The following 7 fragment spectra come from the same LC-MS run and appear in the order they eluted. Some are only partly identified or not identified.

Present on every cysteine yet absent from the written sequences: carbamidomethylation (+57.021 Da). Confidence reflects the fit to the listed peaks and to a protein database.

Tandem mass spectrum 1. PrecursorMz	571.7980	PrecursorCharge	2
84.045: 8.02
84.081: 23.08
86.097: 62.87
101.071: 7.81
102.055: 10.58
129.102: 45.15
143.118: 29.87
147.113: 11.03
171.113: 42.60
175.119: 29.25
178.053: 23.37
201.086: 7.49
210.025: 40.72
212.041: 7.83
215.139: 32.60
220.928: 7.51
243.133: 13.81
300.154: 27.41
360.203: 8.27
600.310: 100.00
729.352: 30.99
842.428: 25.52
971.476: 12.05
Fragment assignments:
84.045	Imm-E-18
86.097	Imm-L/I
101.071	Imm-Q
102.055	Imm-E
143.118	a_2
171.113	b_2
175.119	y_1
201.086	internal AE
215.139	internal EL-28
243.133	internal EL
300.154	b_3
600.310	y_5
729.352	y_6
971.476	y_8
Potential peptides:
  VAELEPEQAR via the M+1 peak (0.99)
PTMs: none | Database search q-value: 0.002 | Order taken from the database: V1-A2, P6-A9

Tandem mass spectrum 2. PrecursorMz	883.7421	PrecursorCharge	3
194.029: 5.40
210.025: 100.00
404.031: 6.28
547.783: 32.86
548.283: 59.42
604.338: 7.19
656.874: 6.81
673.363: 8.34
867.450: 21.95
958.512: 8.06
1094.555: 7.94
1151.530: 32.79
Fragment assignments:
547.783	y_10(2+)
548.283	y_10(2+) isotope
604.338	y_11(2+)
673.363	y_6
867.450	y_8
1094.555	y_10
Potential peptides:
  AYGSANKTDSDDTDINLGHTVNPSR via the M+1 peak (0.30)
  AYGSAN[+0.9840]KTDSDDTDINLGHTVNPSR (0.25)

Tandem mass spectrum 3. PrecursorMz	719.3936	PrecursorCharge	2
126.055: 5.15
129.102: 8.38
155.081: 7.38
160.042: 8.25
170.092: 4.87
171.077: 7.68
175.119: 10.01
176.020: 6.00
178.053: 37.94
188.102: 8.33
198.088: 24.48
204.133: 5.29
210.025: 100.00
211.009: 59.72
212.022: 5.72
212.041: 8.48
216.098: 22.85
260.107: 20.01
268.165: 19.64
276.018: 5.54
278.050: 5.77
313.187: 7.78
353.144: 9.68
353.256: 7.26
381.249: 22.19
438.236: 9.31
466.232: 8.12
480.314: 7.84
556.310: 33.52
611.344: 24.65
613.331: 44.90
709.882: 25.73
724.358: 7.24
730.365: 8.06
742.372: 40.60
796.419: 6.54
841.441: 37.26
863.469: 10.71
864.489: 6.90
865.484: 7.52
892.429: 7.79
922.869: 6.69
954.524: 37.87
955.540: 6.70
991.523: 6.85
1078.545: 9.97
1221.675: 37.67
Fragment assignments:
129.102	y_1-18
155.081	internal PG
188.102	a_2
198.088	b_2-18
204.133	y_2
216.098	b_2
268.165	internal PGL
353.144	b_4-17
381.249	internal PGLL
466.232	b_5-17
480.314	internal PGLLV
556.310	y_6
611.344	y_13(2+)
613.331	y_7
709.882	parent-18(2+)
724.358	y_8-18
742.372	y_8
841.441	y_9
863.469	b_9-18
954.524	y_10
1221.675	y_13
Potential peptides:
  QSPGLLVEGPPGTGK via the M+1 peak (0.99)
PTMs: none | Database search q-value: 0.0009 | Order taken from the database: Q1-S2, P3-L5, P10-T13, G14-K15

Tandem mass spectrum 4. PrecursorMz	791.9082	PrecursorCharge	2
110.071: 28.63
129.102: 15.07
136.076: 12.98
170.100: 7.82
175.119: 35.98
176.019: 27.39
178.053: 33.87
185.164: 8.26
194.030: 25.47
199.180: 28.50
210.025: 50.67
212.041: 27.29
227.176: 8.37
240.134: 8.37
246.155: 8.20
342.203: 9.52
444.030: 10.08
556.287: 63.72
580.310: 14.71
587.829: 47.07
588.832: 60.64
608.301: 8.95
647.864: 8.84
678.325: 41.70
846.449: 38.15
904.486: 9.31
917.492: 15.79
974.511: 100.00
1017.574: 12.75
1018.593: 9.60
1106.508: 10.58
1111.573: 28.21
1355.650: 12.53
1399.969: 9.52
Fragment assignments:
110.071	Imm-H
175.119	y_1
199.180	a_2
227.176	b_2
246.155	y_2
342.203	b_3
556.287	y_10(2+)
580.310	a_5
608.301	b_5
678.325	y_12(2+)
846.449	y_7
917.492	y_8
974.511	y_9
1106.508	b_10-18
1111.573	y_10
1355.650	y_12
Potential peptides:
  LIDEHGADCIVLAR via the M+1 peak (0.99)
PTMs: only the fixed ones | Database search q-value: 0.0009 | Order taken from the database: D8-L12

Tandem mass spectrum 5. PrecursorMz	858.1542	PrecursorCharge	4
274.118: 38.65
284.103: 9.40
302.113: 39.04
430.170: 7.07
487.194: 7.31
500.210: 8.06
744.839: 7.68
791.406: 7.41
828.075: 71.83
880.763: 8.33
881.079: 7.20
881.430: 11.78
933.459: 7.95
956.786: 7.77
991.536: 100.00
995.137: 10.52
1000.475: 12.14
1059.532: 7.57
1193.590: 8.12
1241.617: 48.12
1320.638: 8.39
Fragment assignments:
274.118	a_2
284.103	b_2-18
302.113	b_2
430.170	b_3
487.194	b_4
828.075	y_24(3+)
880.763	y_26(3+)
933.459	y_28(3+)
1000.475	y_31(3+)
1241.617	y_24(2+)
1320.638	y_26(2+)
Potential peptides:
  DWQGGSGTGTPPANLEESGRRENTPPIGGPAGEH via the M+1 peak (0.60)

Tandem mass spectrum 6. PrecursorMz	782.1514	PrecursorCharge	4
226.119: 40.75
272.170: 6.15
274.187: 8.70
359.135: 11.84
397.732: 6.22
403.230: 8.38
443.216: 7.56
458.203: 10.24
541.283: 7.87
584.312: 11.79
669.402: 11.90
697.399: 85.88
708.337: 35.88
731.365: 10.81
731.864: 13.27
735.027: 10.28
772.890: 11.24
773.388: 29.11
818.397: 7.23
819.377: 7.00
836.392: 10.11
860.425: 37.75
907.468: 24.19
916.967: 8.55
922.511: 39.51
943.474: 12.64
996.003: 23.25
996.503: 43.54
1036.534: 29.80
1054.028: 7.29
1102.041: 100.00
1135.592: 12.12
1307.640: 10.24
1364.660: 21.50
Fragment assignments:
226.119	internal PQ
397.732	b_7(2+)
584.312	b_5
669.402	a_6
697.399	b_6
735.027	y_20(3+)
818.397	y_7
860.425	y_15(2+)
916.967	y_16(2+)
922.511	b_8
996.003	y_18(2+)
996.503	y_18(2+) isotope
1102.041	y_20(2+)
Potential peptides:
  LDRQALPQPDASLSQQAYRAPGSELEQR via the M+1 peak (0.90)
PTMs: none | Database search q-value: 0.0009 | Order taken from the database: L1-A5, P9-D10, A11-S12, S14-P21, G22-R28

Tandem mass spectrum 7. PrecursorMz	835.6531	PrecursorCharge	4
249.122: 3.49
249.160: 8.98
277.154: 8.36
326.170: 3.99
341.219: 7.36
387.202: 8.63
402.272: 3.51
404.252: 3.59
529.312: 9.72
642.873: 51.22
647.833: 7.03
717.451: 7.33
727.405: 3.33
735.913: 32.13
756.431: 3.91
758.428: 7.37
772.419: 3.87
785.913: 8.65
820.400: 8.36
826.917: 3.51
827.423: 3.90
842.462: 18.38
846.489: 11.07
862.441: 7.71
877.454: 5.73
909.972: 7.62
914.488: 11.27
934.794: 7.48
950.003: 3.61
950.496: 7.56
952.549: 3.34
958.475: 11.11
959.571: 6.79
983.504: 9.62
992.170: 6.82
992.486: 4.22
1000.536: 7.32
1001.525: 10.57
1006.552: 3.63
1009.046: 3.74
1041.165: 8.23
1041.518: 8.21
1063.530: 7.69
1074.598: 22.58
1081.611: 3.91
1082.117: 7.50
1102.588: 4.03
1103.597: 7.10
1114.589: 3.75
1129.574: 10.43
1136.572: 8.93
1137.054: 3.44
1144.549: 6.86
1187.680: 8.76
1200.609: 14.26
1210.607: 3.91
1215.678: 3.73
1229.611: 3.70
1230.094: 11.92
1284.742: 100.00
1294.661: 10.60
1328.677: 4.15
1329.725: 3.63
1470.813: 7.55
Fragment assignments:
402.272	y_4
727.405	y_7-18
842.462	y_8
877.454	y_17-17(2+)
914.488	y_18(2+)
983.504	y_10-17
1000.536	y_10
1041.165	b_29(3+)
1129.574	y_11
1136.572	y_21(2+)
1200.609	y_12
1229.611	y_23(2+)
Potential peptides:
  SMFTAETLGEFCHGVETLKAESAPVEDALAK via the M+1 peak (0.90)
PTMs: only the fixed ones | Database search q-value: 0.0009 | Order taken from the database: S1-L8, G9-E10, F11-H13, G14-K19, S22-A23, P24-D27, A28-L29, A30-K31

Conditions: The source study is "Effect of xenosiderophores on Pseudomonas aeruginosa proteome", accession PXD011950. The sample was taken from Pseudomonas aeruginosa PAO1. Recorded for this sample: strain: PAO1; material: cell lysate; medium: iron-starvation medium. The digestion used trypsin. The data come from Q Exactive.